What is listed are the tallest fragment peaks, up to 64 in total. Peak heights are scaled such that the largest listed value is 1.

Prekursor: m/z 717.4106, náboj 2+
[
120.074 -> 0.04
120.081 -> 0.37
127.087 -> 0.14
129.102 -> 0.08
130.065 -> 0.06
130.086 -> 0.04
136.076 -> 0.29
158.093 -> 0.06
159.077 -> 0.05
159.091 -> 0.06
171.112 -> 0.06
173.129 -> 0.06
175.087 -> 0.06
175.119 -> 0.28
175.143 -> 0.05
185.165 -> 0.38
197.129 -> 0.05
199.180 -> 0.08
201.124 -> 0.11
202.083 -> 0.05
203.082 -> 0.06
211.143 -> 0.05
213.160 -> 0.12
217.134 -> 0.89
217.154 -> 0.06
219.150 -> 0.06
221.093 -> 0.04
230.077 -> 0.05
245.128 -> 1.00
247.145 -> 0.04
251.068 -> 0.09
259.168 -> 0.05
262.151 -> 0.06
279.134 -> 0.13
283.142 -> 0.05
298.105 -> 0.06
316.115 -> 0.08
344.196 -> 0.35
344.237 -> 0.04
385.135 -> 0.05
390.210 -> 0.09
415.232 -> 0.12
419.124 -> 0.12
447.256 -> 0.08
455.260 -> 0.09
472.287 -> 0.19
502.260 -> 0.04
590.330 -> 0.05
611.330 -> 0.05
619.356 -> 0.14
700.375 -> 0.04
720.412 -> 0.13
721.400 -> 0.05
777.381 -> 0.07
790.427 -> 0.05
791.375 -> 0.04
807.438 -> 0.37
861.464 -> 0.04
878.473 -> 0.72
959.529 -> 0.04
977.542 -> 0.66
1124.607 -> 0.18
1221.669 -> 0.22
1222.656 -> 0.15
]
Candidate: LVPFVASTFPISR
Confidence: very high, 99%
Chemical formula: C69H108N16O17
Mass error: -0.8 ppm
Matched intensity: 64%
Source protein: MMS19 nucleotide excision repair protein (PTSG_05025, F2U9A6)
Position in protein: 165-177
Organism: Salpingoeca rosetta
Observed mass: 1432.807 Da
Peaks accounted for:
175.119: y1
262.151: y2
472.287: y4
619.356: y5
720.412: y6
807.438: y7
878.473: y8
977.542: y9
1124.607: y10
1221.669: y11
611.330: y11^2
213.160: b2
158.093: y1-NH3
245.128: y2-NH3
455.260: y4-NH3
959.529: y9-H2O
185.165: a2
159.077: AS internal
171.112: VA internal
173.129: IS-CO internal
197.129: VP internal
201.124: IS internal
211.143: PI internal
219.150: FV-CO internal
247.145: FV internal
344.196: VPF internal
415.232: PFVA internal
120.081: imm. F

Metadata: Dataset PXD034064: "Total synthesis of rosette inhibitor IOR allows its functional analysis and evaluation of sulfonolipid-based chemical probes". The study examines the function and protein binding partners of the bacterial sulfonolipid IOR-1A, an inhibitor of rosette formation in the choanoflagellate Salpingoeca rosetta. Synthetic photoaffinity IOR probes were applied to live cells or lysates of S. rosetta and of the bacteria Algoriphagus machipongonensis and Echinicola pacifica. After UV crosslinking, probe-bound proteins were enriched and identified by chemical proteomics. Cleaved with trypsin.